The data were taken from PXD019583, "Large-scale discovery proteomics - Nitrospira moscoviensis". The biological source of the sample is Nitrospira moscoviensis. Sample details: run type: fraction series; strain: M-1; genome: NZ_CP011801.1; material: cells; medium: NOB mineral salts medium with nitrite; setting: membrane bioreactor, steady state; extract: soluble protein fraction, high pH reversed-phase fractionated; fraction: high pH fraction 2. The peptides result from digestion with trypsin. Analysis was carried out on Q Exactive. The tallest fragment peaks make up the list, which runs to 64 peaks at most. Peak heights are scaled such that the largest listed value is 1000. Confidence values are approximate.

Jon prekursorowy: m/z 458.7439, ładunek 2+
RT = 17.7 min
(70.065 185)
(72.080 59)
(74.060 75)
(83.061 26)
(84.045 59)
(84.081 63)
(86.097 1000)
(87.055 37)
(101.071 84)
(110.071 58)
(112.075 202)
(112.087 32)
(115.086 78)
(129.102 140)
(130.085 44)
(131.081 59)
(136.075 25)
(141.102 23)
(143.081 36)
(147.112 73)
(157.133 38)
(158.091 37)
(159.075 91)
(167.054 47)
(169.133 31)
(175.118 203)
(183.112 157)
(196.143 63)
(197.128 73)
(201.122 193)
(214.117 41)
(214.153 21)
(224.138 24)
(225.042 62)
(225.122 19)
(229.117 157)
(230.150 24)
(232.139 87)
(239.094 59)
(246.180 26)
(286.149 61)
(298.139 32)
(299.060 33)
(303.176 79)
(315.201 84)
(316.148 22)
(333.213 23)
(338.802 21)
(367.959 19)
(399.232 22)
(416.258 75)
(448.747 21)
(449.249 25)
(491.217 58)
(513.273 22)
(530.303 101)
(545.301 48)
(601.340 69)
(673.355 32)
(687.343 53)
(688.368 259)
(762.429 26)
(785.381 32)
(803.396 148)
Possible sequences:
1. LDSANLQR	0.99
Elemental formula: C37H65N13O14
Theoretical neutral mass: 915.4774 Da
Backbone bonds with an ion: 7 of 7
Protein match: Pentapeptide repeat protein (NITMOv2_3836, A0A0K2GGY8)
Position in protein: 412-419
Species: Nitrospira moscoviensis
Measured neutral mass: 915.473 Da
Peak annotations: {"84.045": "immonium Q-NH3", "86.097": "immonium L/I", "87.055": "immonium N", "101.071": "immonium Q", "112.087": "immonium R-NH3", "131.081": "int SA-CO", "158.091": "y1-NH3", "159.075": "int SA", "175.118": "y1", "201.122": "a2", "229.117": "b2", "286.149": "y2-NH3", "298.139": "b3-H2O", "303.176": "y2", "316.148": "b3", "399.232": "y3-NH3", "416.258": "y3", "513.273": "y4-NH3", "530.303": "y4", "601.340": "y5", "688.368": "y6", "785.381": "y7-H2O", "803.396": "y7"}